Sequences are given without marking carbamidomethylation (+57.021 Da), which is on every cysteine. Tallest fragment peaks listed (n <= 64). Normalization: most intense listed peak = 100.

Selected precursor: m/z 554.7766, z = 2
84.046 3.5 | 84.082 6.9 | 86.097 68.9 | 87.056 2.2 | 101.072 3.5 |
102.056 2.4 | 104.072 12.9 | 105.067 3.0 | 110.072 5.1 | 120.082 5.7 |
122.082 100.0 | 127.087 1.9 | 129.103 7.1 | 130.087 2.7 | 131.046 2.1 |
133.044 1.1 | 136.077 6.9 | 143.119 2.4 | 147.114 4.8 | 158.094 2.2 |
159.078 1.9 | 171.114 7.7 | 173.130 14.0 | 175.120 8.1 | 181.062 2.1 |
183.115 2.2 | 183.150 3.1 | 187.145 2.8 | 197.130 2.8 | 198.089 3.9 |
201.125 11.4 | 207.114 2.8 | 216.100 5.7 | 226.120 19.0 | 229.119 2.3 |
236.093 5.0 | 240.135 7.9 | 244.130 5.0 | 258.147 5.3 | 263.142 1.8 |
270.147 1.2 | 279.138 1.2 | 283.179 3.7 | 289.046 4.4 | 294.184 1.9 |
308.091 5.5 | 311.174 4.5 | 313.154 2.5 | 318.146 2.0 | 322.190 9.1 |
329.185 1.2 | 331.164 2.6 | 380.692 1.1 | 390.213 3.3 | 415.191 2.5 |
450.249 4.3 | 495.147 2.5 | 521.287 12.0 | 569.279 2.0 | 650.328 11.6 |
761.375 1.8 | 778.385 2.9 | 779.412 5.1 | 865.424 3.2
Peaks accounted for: 175.120 = y1; 322.190 = y2; 450.249 = y3; 521.287 = y4; 650.328 = y5; 778.385 = y6; 865.424 = y7; 131.046 = b1; 244.130 = b2; 331.164 = b3; 158.094 = y1-NH3; 380.692 = y6-H2O++; 226.120 = b2-H2O; 313.154 = b3-H2O; 311.174 = int(LSQ-H2O); 329.185 = int(LSQ); 84.046 = imm(E-H2O); 86.097 = imm(L/I); 101.072 = imm(Q); 102.056 = imm(E); 120.082 = imm(F)
Proposed peptides:
1. (carb)-SLSQEAQFR (probable, 90%)
Calculated mass: 1107.5309 Da; Precursor mass error: +7.0 ppm; Matched intensity: 39%; Protein match: Putative conserved secreted protein (A0A4D5RMX9); Location: 26-34; Protein's organism: Ixodes scapularis; Order not fixed by the main ion series: none

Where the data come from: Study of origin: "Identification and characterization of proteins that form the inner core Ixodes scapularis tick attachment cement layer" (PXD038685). The study's record names Ixodes scapularis and Oryctolagus cuniculus. Conditions of this sample: extract: urea protein extract, trypsin digest. The proteins underwent trypsin digestion. Source instrument: Q Exactive HF.